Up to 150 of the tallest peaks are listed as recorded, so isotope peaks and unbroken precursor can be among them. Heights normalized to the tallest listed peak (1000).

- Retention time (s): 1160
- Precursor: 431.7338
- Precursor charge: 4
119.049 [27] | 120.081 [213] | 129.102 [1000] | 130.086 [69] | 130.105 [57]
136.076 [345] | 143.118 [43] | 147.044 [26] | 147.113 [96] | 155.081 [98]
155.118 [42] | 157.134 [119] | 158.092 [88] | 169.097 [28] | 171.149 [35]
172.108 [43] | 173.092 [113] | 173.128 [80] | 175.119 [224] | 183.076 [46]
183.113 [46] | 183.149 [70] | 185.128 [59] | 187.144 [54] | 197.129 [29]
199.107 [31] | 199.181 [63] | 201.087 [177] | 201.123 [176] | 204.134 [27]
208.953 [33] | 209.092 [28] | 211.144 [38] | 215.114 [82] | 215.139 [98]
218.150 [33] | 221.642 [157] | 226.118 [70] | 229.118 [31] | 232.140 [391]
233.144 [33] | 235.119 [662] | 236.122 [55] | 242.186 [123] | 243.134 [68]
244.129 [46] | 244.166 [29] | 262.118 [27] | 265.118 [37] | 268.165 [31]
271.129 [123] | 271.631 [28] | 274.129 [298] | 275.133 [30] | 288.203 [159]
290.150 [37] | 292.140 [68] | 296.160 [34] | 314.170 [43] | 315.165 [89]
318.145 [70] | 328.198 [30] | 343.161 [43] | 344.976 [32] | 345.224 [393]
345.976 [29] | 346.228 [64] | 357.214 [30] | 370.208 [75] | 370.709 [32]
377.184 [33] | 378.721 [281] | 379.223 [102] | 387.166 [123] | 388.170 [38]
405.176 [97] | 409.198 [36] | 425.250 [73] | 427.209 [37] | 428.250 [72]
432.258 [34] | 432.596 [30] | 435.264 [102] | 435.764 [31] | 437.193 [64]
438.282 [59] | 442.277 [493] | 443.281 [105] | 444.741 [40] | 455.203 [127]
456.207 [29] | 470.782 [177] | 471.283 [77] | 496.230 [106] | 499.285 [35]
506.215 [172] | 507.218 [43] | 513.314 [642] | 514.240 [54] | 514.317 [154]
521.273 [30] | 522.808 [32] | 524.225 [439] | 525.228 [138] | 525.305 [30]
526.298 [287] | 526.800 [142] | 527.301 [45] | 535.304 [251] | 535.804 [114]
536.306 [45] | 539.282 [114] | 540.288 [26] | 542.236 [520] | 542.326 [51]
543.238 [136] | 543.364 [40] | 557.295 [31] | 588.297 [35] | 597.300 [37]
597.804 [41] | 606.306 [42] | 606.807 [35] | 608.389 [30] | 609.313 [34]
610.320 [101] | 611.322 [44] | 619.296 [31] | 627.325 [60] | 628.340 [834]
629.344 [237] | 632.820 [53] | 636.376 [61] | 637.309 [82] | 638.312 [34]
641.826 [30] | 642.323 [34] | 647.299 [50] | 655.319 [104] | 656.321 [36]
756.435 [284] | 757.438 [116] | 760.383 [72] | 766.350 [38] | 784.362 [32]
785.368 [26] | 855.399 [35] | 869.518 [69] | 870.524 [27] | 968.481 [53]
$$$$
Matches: {"HPGYSIEALKDAPLGR": "firm"}
Chemical formula: C77H122N22O23; Monoisotopic mass: 1722.9053 Da; Mass error: +0.4 ppm; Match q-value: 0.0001
Marked peaks:
628.340 y6
235.119 b2
513.314 y5
542.236 b5
442.277 y4
524.225 b5-18
345.224 y3
232.140 y2
136.076 imm Y
274.129 b3-18
526.298 y10-18^2
756.435 y7
378.721 y7^2
535.304 y10^2
629.344 y6 isotope
175.119 y1
201.087 int. EA
470.782 y9^2
201.123 int. SI
221.642 y4^2
514.317 y5 isotope
526.800 y10-18^2 isotope
525.228 b5-18 isotope
543.238 b5 isotope
455.203 b4
242.186 int. LK
157.134 int. AL-28
757.438 y7 isotope
535.804 y10^2 isotope
173.092 int. EA-28
443.281 y4 isotope
655.319 b6
435.264 y8^2
379.223 y7^2 isotope
155.081 int. PG
215.139 int. IE-28
405.176 int. PGYS
315.165 int. KDA
158.092 y1-17
215.114 y2-17
637.309 b6-18
173.128 int. SI-28
471.283 y9^2 isotope
370.208 y7-17^2
425.250 y4-17
428.250 int. ALKD
318.145 int. PGY
183.149 int. PL-28
869.518 y8
243.134 int. IE
292.140 b3
346.228 y3 isotope
437.193 b4-18
627.325 a6
185.128 int. AL
236.122 b2 isotope
514.240 a5
632.820 b12-18^2
968.481 b9
647.299 int. PGYSIE
183.113 int. SI-18
183.076 int. EA-18
244.129 int. KD
527.301 y10-18^2 2nd isotope
536.306 y10^2 2nd isotope
314.170 int. IEA
606.306 b11^2
597.804 b11-18^2 isotope
211.144 int. PL
766.350 b7-18
597.300 b11-18^2
427.209 a4
656.321 b6 isotope
606.807 b11^2 isotope
855.399 b8
638.312 b6-18 isotope
642.323 b12^2 isotope
296.160 int. IEA-18
233.144 y2 isotope
784.362 b7
370.709 y7-17^2 isotope
435.764 y8^2 isotope
268.165 int. PLG
275.133 b3-18 isotope
328.198 y3-17
357.214 int. LKD
641.826 b12^2
456.207 b4 isotope
169.097 int. AP
870.524 y8 isotope
785.368 b7 isotope

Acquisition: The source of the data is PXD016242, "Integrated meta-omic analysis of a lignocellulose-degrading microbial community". Experimental condition: organism: SEM1b microbial consortium (Ruminiclostridium thermocellum, Coprothermobacter proteolyticus, Methanothermobacter thermautotrophicus and others); material: cells from culture; medium: spruce cellulose medium; time: 13 h. The proteins had been digested by trypsin. For these measurements the instrument was Q Exactive and fragmentation was done by HCD.